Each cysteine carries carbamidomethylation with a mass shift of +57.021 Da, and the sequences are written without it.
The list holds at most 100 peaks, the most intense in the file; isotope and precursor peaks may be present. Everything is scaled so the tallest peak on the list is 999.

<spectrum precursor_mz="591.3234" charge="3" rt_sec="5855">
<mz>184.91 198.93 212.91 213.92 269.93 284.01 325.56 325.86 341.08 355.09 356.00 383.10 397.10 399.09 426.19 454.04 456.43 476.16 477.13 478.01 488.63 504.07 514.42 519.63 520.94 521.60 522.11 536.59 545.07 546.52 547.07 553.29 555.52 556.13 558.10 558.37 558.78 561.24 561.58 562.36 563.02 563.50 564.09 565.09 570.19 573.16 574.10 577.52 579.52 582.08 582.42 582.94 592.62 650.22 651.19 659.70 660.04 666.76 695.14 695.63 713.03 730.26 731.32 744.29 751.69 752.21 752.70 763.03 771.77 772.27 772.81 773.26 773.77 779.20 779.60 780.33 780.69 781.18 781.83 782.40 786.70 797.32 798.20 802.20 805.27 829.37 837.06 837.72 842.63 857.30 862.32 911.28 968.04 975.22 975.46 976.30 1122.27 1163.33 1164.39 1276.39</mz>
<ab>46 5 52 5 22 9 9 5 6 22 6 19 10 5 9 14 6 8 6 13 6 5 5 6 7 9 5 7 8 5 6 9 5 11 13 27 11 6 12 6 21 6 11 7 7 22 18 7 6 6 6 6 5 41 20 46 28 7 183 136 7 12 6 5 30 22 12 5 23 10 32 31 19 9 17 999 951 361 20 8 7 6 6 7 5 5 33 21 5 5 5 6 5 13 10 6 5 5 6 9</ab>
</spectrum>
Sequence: VIGLAEFMNFPGVIHK (leaning, 65%); VLGLAEFMNFPGVIHK (doubtful, 30%)
Observed mass: 1770.948 Da
What each peak is, taking the likeliest candidate: {"780.33": "y14²⁺", "695.14": "y12²⁺", "212.91": "b2", "184.91": "a2", "659.70": "y11²⁺", "650.22": "y6", "837.06": "y15²⁺", "751.69": "y13²⁺", "558.37": "y15³⁺", "355.09": "a4", "269.93": "b3", "651.19": "y6+i"}

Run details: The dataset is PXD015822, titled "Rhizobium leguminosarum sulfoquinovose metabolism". The sample was obtained from Rhizobium cf. leguminosarum. Recorded for this sample: material: whole cell lysate; treatment: sulfoquinovose. Enzyme: trypsin. How were the spectra acquired? On LTQ Orbitrap Elite, using CID. The fragment scans are low resolution (about ±0.5 m/z).